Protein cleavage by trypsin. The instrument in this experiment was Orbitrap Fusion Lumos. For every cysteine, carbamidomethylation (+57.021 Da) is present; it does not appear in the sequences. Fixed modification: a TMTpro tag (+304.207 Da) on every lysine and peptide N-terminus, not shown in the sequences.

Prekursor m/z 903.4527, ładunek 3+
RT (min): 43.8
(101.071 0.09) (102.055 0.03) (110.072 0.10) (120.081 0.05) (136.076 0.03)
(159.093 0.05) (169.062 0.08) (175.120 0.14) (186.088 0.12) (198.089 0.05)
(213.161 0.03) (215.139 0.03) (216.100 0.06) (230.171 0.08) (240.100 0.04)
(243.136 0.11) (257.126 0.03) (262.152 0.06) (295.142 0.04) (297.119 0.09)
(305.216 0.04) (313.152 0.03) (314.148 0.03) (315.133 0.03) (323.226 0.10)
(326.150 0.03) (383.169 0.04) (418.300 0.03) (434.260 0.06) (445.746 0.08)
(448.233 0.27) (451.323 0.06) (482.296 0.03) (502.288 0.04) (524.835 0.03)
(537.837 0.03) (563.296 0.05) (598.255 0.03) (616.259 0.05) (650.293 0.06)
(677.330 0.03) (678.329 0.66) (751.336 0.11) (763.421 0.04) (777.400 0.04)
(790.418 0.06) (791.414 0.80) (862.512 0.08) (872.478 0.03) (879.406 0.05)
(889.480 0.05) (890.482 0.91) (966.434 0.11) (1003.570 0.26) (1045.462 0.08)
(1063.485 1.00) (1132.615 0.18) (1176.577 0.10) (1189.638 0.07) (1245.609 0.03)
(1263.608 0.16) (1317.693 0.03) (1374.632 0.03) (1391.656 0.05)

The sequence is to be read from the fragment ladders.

In neutral form, the 3+ precursor at m/z 903.4527 has a mass of 2707.336 Da.

Series: y; read from: C-terminus; start: water plus a proton (19.018):
y1 175.120: +156.102 = R
y2 262.152: +87.032 = S
y3 448.233: +186.081 = W
y5 650.293: +202.060 = possibly A + M, or D + S (order not shown)
y6 751.336: +101.043 = T
y7 879.406: +128.070 = Q
y8 966.434: +87.028 = S
y9 1063.485: +97.051 = P
y10 1176.577: +113.092 = L/I
y11 1263.608: +87.031 = S
y12 1391.656: +128.048 = Q
Delta (MH+ - last y): 1316.69 = a gap, not read here

b ions: N-terminus first, starting mass one proton (1.007):
b1 434.260: +433.253 = E with the terminal +304.21
b3 678.329: +244.069 = possibly D + E, or M(+15.99) + P (order not shown)
b4 791.414: +113.085 = L/I
b5 890.482: +99.068 = V
b6 1003.570: +113.088 = L/I
b7 1132.615: +129.045 = E
b8 1189.638: +57.023 = G
b9 1317.693: +128.055 = Q

Result: E{244.069}LVLEGQQSLPSQT{202.060}WSR, incomplete where a mass is shown. L = Leu or Ile.

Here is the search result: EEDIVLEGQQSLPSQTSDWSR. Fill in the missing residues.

ED weighs 244.070, for the gap of 244.069.
SD weighs 202.059, for the gap of 202.060.
Whole peptide: calculated 2707.326 Da, measured 2707.336.

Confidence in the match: high, 99%
Peak labels:
101.071,Imm-Q
102.055,Imm-E
159.093,Imm-W
175.120,y1+
186.088,internal-GQ
198.089,internal-QS-H2O
213.161,internal-IV
215.139,internal-LE-CO
216.100,internal-QS
243.136,internal-LE
257.126,internal-QQ
262.152,y2+
295.142,internal-PSQ-H2O
297.119,internal-EGQ-H2O
305.216,intact tag
313.152,internal-PSQ
314.148,internal-GQQ
315.133,internal-EGQ
434.260,b1+
448.233,y3+
616.259,internal-PSQTSD
650.293,y5+
678.329,b3+
751.336,y6+
763.421,a4+
791.414,b4+
872.478,b5-H2O+
879.406,y7+
890.482,b5+
966.434,y8+
1003.570,b6+
1063.485,y9+
1132.615,b7+
1176.577,y10+
1189.638,b8+
1263.608,y11+
1317.693,b9+
1374.632,y12-NH3+
1391.656,y12+